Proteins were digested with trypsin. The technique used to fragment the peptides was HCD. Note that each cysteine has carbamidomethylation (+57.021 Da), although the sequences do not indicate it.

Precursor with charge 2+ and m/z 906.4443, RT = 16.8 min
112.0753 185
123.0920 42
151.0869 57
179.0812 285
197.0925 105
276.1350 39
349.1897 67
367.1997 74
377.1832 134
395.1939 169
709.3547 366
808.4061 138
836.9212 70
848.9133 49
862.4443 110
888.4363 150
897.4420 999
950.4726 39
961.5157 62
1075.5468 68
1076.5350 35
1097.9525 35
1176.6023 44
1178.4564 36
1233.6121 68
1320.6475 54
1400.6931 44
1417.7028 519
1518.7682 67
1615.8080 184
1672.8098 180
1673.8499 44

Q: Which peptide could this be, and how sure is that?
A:
#1 (ac)-PGPTPSGTNVGSSGRSPSK	firm, 99%

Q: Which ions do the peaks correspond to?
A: y9 862.4443 | y10 961.5157 | y11 1075.5468 | y12 1176.6023 | y13 1233.6121 | y14 1320.6475 | y15 1417.7028 | y15^2 709.3547 | y16 1518.7682 | y17 1615.8080 | y17^2 808.4061 | y18 1672.8098 | y18^2 836.9212 | b2 197.0925 | b4 395.1939 | b10 950.4726 | y15-NH3 1400.6931 | b2-H2O 179.0812 | b3-H2O 276.1350 | b4-H2O 377.1832 | a1 112.0753 | a4 367.1997 | precursor-H2O^2 897.4420

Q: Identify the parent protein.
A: Protein transport protein Sec61 subunit beta (SEC61B, P60468), residues 2 to 20.

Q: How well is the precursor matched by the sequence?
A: Error -3.8 ppm vs. calculated m/z 906.4478.

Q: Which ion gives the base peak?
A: The peak at m/z 897.4420 comes from precursor-H2O^2, that is, the whole peptide after loss of water.

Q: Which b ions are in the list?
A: b2, b4 and b10.